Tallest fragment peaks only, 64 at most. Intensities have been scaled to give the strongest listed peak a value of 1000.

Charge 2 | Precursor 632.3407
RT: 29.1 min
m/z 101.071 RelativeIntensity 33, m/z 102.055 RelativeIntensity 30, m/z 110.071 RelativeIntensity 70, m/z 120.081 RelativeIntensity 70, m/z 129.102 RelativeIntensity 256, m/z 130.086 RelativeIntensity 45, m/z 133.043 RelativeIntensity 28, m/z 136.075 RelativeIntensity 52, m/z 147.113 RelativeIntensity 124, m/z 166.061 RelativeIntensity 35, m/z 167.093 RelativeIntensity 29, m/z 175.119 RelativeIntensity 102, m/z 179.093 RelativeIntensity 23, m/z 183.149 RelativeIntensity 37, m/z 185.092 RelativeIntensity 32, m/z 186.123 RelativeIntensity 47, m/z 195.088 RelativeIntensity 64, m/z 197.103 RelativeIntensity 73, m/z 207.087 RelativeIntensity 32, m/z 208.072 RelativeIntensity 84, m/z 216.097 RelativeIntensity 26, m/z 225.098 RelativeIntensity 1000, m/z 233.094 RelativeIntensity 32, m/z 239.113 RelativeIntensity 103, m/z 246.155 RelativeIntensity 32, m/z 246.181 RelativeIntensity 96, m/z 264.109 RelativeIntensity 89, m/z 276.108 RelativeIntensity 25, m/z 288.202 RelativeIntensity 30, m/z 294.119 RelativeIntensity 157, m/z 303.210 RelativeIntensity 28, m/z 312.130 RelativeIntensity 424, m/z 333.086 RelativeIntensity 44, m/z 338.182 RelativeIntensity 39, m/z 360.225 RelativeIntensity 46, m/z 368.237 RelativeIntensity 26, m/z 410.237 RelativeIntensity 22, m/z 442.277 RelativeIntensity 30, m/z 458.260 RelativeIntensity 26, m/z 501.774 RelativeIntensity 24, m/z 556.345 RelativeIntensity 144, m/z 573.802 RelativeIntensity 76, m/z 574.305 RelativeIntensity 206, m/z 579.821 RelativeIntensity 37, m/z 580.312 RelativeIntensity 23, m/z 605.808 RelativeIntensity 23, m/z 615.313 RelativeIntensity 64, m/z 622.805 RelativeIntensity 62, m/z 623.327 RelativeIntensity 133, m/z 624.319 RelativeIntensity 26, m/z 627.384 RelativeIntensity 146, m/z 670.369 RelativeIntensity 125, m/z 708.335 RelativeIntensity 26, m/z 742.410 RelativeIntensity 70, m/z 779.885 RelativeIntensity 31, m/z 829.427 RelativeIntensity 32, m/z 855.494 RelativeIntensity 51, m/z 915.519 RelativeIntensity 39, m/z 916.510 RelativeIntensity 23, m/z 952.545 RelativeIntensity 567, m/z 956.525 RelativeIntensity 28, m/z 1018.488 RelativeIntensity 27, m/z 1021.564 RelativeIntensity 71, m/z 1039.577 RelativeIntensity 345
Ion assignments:
225.10 → b2
952.55 → y10
312.13 → b3
1039.58 → y11
129.10 → y1-H2O
294.12 → b3-H2O
627.38 → y7
556.35 → y6
623.33 → prec-H2O 2+
147.11 → y1
246.18 → y2
197.10 → a2
1021.56 → y11-H2O
110.07 → imm H
742.41 → y8
855.49 → y9
360.23 → y4
130.09 → y1-NH3
579.82 → y12-H2O 2+
207.09 → b2-H2O
185.09 → internal SP
1018.49 → b11
708.34 → b7
580.31 → y12-NH3 2+
410.24 → internal PVGGV
Match: SHSPIDAPVGGVK
Chance of being right: 99%
Could also be: none close
Calculated mass: 1262.6619 Da | Mass error: +3.9 ppm | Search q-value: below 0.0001

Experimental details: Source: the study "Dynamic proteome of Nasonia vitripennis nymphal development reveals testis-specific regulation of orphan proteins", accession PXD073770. Species: Nasonia vitripennis. Proteins were digested with trypsin. MS used: Q Exactive HF.